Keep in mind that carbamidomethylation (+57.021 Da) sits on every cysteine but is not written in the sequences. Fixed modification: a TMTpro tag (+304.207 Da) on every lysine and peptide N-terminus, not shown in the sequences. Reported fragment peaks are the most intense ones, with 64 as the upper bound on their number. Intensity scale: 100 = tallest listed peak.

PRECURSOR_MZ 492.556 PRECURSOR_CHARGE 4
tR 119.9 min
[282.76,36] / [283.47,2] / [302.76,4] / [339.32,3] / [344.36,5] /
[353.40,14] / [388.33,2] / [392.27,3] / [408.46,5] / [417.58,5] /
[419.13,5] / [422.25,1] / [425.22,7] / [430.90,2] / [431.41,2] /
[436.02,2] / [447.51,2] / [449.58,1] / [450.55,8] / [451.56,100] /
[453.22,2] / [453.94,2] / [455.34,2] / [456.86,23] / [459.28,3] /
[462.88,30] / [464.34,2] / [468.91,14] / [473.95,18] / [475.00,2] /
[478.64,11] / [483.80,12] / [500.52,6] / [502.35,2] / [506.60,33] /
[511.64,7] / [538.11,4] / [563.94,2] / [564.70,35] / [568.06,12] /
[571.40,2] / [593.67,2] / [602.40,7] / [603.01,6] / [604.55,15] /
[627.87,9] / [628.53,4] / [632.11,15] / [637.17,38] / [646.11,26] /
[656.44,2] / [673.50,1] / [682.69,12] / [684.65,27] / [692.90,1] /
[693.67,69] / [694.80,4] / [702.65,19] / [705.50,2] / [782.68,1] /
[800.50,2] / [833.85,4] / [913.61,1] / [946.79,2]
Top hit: SVLTQLQESLLK
Match confidence: 99%
Modified residues: only the fixed ones | Calculated mass: 1966.1960 Da | Matched intensity: 61% | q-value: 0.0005 | Protein: S-arrestin (Sag, P20443) | Stretches of unproven order: S1-L3, E8-S9
Peak annotations:
[282.76,36] y2^2+ / [283.47,2] unassigned / [302.76,4] unassigned / [339.32,3] unassigned / [344.36,5] unassigned /
[353.40,14] b4^2+ / [388.33,2] unassigned / [392.27,3] unassigned / [408.46,5] unassigned / [417.58,5] unassigned /
[419.13,5] unassigned / [422.25,1] unassigned / [425.22,7] unassigned / [430.90,2] unassigned / [431.41,2] unassigned /
[436.02,2] unassigned / [447.51,2] y5^2+ / [449.58,1] unassigned / [450.55,8] unassigned / [451.56,100] y1 /
[453.22,2] unassigned / [453.94,2] unassigned / [455.34,2] unassigned / [456.86,23] unassigned / [459.28,3] unassigned /
[462.88,30] unassigned / [464.34,2] unassigned / [468.91,14] unassigned / [473.95,18] b6^2+ / [475.00,2] unassigned /
[478.64,11] unassigned / [483.80,12] unassigned / [500.52,6] unassigned / [502.35,2] unassigned / [506.60,33] unassigned /
[511.64,7] y6^2+ / [538.11,4] b7^2+ / [563.94,2] unassigned / [564.70,35] y2 / [568.06,12] y7^2+ /
[571.40,2] unassigned / [593.67,2] unassigned / [602.40,7] unassigned / [603.01,6] unassigned / [604.55,15] b3 /
[627.87,9] unassigned / [628.53,4] unassigned / [632.11,15] y8^2+ / [637.17,38] b9-H2O^2+ / [646.11,26] b9^2+ /
[656.44,2] unassigned / [673.50,1] unassigned / [682.69,12] y9^2+ / [684.65,27] unassigned / [692.90,1] unassigned /
[693.67,69] b10-H2O^2+ / [694.80,4] unassigned / [702.65,19] b10^2+ / [705.50,2] unassigned / [782.68,1] unassigned /
[800.50,2] unassigned / [833.85,4] b5 / [913.61,1] unassigned / [946.79,2] unassigned

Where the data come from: Sample source (organism): Mus musculus. Proteolysis was carried out with trypsin. Fragmentation was carried out by CID, with Orbitrap Eclipse as the instrument. Fragment masses are of low resolution, good to about 0.5 m/z.